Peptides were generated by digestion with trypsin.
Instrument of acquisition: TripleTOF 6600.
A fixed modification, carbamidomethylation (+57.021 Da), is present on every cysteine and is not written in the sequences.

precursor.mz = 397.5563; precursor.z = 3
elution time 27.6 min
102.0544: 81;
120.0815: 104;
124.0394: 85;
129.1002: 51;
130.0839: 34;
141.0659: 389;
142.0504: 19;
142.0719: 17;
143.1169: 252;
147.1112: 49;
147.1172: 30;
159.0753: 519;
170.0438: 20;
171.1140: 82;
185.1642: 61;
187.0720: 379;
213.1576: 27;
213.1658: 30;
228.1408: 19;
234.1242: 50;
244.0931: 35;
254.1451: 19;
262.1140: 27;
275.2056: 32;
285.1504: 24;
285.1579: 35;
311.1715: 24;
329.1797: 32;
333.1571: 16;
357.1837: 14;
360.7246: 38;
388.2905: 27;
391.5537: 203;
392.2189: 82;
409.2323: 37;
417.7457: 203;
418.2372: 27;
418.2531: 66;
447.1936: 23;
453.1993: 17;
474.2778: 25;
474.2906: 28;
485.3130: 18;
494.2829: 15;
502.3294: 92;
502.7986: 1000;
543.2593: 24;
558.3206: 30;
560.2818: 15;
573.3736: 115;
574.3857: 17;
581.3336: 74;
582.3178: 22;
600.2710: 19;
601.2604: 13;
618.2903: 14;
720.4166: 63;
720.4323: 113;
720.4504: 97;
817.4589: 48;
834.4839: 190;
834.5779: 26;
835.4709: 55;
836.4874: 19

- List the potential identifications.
  GEGINFANIKK, firm

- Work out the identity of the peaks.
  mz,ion
102.0544,Imm-E
120.0815,Imm-F
129.1002,y1-H2O
130.0839,y1-NH3
143.1169,internal GI-CO
147.1112,y1
159.0753,a2
171.1140,internal GI
187.0720,b2
234.1242,internal NF-CO
244.0931,b3
262.1140,internal NF
275.2056,y2
285.1579,internal GIN
329.1797,a4
333.1571,internal NFA
357.1837,b4
360.7246,y6++
388.2905,y3
391.5537,parent-H2O+++
409.2323,y7-NH3++
417.7457,y7++
418.2531,y7++ isotope
447.1936,internal NFAN
474.2906,y8++
485.3130,y4-NH3
494.2829,y9-NH3++
502.3294,y4
502.7986,y9++
558.3206,y10-H2O++
573.3736,y5
574.3857,y5 isotope
600.2710,b6-H2O
601.2604,b6-NH3
618.2903,b6
720.4323,y6
817.4589,y7-NH3
834.4839,y7

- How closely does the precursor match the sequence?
  Error in ppm: +1.3 (calculated m/z 397.5558).

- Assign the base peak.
  The peak at m/z 502.7986 is assigned to y9++, which represents the last 9 residues (GINFANIKK), charge 2+.

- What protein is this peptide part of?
  CO(2)-response secreted protease (CRSP_3, A0A438J2S8), residues 359 to 369 (shared; other genes: 3).